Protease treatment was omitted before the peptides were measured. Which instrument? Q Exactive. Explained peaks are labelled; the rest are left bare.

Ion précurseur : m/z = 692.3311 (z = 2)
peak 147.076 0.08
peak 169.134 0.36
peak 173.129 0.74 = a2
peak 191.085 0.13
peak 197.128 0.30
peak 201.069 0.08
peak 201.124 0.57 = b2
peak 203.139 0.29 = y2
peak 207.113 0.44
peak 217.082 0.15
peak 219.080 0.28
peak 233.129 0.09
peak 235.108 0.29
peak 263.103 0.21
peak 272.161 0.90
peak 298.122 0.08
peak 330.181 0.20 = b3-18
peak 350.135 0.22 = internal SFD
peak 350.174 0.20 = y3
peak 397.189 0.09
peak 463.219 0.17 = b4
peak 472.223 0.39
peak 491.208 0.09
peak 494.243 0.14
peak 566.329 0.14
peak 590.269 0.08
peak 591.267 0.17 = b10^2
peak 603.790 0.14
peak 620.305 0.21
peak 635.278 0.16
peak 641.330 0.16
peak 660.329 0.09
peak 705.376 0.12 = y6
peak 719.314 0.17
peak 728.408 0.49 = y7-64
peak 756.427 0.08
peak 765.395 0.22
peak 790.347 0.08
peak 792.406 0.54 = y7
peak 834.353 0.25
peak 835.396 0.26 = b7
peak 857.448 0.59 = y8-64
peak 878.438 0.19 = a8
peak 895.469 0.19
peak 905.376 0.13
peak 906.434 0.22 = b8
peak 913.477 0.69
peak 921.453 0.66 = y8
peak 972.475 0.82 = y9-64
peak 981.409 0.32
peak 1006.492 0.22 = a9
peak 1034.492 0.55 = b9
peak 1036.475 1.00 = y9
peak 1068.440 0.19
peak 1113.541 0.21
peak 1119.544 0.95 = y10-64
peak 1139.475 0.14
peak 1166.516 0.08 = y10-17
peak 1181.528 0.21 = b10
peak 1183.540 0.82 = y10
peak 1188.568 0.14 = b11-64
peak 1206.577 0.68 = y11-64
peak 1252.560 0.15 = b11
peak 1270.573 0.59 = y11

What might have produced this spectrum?
1) LSFDESRAQM(ox)AL | 99%

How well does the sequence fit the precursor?
That is an error of -1.7 ppm, since the calculated m/z is 692.3323.

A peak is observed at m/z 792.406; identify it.
That's y7 at m/z 792.406, in other words the last 7 residues (SRAQMAL), charge 1+.

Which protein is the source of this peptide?
Alpha-N-acetylgalactosaminidase (Naga, Q9QWR8, Mus musculus), residues 261 to 272.